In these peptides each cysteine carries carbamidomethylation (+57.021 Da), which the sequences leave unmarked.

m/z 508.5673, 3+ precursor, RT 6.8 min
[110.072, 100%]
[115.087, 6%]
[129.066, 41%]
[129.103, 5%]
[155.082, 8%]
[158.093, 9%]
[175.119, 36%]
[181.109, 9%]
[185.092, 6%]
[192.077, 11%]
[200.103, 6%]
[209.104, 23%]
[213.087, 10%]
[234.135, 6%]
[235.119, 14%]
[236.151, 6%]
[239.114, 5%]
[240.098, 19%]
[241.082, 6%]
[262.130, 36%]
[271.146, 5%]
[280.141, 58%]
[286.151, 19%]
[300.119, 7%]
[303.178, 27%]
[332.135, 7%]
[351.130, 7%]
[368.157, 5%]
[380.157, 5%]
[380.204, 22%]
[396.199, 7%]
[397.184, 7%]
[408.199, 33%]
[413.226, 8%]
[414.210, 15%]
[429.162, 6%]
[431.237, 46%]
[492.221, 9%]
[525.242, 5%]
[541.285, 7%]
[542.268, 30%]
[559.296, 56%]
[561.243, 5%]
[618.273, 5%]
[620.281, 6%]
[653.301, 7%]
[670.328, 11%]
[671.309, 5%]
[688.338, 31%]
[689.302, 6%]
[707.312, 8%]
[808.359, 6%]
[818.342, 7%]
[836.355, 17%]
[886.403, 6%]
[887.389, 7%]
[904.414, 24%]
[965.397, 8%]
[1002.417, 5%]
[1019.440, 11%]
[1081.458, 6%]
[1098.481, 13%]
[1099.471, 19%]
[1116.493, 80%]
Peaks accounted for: 175.119 = y1 +R, 303.178 = y2 +Q, 431.237 = y3 +Q, 559.296 = y4 +Q, 688.338 = y5 +E, 904.414 = y7 +SE, 1019.440 = y8 +D, 1116.493 = y9 +P, 129.066 = b2 +GA, 200.103 = b3 +A, 408.199 = b5 +AH, 620.281 = b7 +PD, 707.312 = b8 +S, 836.355 = b9 +E, 965.397 = b10 +E, 158.093 = y1-NH3, 286.151 = y2-NH3, 413.226 = y3-H2O, 414.210 = y3-NH3, 541.285 = y4-H2O, 542.268 = y4-NH3, 670.328 = y5-H2O, 671.309 = y5-NH3, 886.403 = y7-H2O, 887.389 = y7-NH3, 1002.417 = y8-NH3, 1098.481 = y9-H2O, 1099.471 = y9-NH3, 618.273 = y10-H2O^2+, 689.302 = b8-H2O, 818.342 = b9-H2O, 380.204 = a5, 808.359 = a9, 181.109 = internal AH-CO, 185.092 = internal PD-CO, 209.104 = internal AH, 213.087 = internal PD, 235.119 = internal HP, 280.141 = internal AAH, 300.119 = internal PDS, 429.162 = internal PDSE, 110.072 = imm H
Sequences that fit:
* GAAAHPDSEEQQQR [99%]
Modifications: none
Calculated monoisotopic mass: 1522.6760 Da
Error: +2.6 ppm
Bonds covered: 11 of 13
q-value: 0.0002
Observed mass: 1522.680 Da
Stretches of unproven order: G1-A2, A4-H5

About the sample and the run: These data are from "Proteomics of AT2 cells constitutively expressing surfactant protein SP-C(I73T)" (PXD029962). Derived from Mus musculus. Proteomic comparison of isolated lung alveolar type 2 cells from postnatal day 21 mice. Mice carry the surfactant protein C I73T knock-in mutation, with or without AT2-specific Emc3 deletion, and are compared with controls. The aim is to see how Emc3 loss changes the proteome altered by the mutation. Conditions of this sample: strain: C57BL/6J; material: isolated lung alveolar type 2 cells; genotype: wild type (WT/CreERT). enzyme=trypsin. Note that the data were acquired on Q Exactive HF with HCD fragmentation.